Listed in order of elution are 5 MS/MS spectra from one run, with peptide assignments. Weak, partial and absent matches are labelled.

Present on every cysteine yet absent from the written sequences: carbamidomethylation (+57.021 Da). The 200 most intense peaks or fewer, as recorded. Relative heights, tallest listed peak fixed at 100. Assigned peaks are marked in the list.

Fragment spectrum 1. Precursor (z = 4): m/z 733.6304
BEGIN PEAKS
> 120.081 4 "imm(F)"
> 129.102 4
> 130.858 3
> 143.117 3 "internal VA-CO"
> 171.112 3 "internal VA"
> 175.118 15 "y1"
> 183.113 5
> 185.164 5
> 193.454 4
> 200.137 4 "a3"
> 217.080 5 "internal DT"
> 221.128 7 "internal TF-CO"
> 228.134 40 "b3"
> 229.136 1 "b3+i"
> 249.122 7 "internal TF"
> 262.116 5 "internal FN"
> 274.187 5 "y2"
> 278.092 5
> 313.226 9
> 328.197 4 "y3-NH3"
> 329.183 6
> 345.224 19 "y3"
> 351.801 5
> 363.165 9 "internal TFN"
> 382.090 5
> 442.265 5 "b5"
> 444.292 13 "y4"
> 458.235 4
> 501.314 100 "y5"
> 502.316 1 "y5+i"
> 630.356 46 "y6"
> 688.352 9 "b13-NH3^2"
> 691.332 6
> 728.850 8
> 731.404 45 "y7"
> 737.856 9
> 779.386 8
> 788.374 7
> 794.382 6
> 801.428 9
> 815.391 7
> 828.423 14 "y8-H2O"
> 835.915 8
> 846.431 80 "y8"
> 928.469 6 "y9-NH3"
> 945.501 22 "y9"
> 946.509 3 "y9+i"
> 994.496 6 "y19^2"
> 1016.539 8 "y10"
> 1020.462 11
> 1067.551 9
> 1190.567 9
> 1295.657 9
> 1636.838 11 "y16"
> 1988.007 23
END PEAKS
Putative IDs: {"AGVITFNLQDVHPHDVATAVDTEGVAVR": 0.99}
Modifications: none
Error: +1.3 ppm
Neutral mass: 2930.492 Da
Residues the ladder does not order: A1-V3, I4-T5, F6-Q9, D10-H12, P13-T18

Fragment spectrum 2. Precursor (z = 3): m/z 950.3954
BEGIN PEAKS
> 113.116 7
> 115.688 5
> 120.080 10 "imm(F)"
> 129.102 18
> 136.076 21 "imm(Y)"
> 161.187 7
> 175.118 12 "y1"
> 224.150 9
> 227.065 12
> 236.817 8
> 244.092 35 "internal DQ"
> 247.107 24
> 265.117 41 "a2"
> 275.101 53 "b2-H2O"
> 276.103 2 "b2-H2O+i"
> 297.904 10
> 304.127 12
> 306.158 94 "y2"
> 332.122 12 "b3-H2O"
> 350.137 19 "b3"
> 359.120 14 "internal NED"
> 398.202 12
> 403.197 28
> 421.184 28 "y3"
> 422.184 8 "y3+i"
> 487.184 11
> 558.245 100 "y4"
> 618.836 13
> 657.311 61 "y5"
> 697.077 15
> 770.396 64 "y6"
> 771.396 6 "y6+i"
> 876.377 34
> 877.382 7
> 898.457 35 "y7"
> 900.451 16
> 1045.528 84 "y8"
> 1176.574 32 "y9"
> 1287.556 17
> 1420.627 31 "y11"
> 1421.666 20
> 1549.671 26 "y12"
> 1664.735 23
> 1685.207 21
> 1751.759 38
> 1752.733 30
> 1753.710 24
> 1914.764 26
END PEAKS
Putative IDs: {"EYGVDEDQYSNEDEMFQLVHDMR": 0.99}
Modifications: none
Error: +1.8 ppm
Neutral mass: 2848.164 Da
Residues the ladder does not order: E1-G3, V4-N11, D13-E14

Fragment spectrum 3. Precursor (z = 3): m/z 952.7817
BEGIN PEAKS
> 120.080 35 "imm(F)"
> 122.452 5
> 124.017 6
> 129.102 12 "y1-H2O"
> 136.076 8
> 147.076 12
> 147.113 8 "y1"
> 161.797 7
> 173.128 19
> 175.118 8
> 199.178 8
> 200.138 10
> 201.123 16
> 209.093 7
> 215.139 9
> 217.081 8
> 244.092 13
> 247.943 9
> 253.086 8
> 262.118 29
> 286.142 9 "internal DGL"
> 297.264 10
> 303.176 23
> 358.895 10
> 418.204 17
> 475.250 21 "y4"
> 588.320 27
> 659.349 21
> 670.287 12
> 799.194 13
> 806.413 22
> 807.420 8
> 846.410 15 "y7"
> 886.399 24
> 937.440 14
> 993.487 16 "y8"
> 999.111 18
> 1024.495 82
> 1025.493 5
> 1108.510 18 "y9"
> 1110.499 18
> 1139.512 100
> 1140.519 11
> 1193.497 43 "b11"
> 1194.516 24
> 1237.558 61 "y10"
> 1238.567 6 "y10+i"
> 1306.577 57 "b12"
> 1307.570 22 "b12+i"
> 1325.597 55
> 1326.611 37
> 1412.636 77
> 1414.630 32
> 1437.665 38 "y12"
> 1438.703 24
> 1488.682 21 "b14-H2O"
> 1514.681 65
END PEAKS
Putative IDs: {"KLSEADFDDDGLISIEDFEEIEAQK": 0.90}
Modifications: none
Error: -0.1 ppm
Neutral mass: 2855.323 Da
Residues the ladder does not order: K1-G11, S14-I15, E19-I21, E22-Q24
Another precursor seems to contribute: FNETSWDSMFAGLDAGR (2+), giving y1 175.118, b2 262.118, y3 303.176, y4 418.204, y7 659.349, y8 806.413, y11 1139.512, y12 1325.597

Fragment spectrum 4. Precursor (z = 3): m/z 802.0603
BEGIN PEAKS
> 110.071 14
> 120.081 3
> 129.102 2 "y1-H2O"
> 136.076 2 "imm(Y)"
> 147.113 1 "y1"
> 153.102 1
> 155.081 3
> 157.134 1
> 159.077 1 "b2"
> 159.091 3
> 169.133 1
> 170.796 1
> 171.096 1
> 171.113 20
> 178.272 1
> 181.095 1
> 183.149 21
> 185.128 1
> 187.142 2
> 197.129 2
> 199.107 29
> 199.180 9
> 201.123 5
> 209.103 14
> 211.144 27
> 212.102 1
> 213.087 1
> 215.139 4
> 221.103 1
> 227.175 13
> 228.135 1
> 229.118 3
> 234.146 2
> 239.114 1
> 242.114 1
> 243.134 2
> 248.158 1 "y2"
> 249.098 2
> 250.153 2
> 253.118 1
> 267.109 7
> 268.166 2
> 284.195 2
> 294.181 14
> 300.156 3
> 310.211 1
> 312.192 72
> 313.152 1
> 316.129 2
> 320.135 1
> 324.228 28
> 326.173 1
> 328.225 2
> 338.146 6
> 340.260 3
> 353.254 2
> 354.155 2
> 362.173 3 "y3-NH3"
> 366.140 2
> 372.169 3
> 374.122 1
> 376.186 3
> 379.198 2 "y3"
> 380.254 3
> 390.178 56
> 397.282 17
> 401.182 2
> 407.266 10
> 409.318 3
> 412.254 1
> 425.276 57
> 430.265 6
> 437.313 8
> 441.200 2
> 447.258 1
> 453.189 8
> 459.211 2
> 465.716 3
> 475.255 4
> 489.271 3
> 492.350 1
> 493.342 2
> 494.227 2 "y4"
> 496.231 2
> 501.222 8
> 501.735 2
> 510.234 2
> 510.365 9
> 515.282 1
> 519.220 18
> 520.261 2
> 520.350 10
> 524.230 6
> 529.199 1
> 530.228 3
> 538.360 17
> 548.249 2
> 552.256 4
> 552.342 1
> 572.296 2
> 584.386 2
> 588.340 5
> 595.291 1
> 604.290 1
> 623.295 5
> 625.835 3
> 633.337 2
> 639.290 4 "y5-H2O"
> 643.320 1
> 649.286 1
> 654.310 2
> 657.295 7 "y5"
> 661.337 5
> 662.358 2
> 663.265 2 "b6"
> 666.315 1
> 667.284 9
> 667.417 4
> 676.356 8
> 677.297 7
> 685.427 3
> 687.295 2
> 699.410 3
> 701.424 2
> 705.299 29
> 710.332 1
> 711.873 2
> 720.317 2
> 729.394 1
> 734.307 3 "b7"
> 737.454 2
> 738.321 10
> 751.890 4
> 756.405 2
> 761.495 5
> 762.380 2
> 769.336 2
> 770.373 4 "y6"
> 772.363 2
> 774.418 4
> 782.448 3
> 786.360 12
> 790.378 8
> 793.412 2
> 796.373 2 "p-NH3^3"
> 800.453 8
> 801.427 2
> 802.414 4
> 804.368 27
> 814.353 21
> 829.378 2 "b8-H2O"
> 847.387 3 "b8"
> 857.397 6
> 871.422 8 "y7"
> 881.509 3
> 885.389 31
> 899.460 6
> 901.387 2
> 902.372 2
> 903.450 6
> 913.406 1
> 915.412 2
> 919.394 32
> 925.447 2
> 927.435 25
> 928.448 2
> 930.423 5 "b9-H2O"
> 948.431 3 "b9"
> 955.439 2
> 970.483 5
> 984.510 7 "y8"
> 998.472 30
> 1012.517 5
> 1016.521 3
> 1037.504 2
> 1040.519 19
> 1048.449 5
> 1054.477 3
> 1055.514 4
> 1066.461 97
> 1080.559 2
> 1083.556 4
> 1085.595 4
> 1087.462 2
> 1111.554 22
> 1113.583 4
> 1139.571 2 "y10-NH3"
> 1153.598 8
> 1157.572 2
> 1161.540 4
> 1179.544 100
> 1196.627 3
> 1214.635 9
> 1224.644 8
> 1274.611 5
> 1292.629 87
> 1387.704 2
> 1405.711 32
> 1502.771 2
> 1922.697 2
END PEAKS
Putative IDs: {"TGVEM[Oxidation]EALTAASATALTIYDMTK": 0.90}
Modifications: oxidation on M5
Error: +1.7 ppm
Neutral mass: 2403.159 Da
Residues the ladder does not order: T1-G2, V3-E6, A10-A15

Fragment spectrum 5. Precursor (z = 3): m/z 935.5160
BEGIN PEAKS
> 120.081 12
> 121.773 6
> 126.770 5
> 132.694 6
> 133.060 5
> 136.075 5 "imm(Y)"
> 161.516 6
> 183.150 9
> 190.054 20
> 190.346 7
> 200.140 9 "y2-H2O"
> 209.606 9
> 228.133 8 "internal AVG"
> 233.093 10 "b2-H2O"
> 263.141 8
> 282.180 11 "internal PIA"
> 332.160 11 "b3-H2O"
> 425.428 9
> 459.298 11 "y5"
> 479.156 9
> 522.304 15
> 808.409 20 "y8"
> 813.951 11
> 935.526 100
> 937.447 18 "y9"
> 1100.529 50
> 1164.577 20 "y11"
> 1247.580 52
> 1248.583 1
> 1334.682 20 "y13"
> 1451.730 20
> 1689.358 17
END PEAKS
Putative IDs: {"YSVLTAVGLLPIATAGINIEAMM[Oxidation]IGAAK": 0.35, "YSVLTAVGLLPIATAGINIEAM[Oxidation]MIGAAK": 0.20}
Too few site-determining ions to place the modification firmly.
Neutral mass: 2803.526 Da

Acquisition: The sample material stems from Staphylococcus aureus. The protease used was trypsin. Which instrument? Orbitrap Fusion Lumos.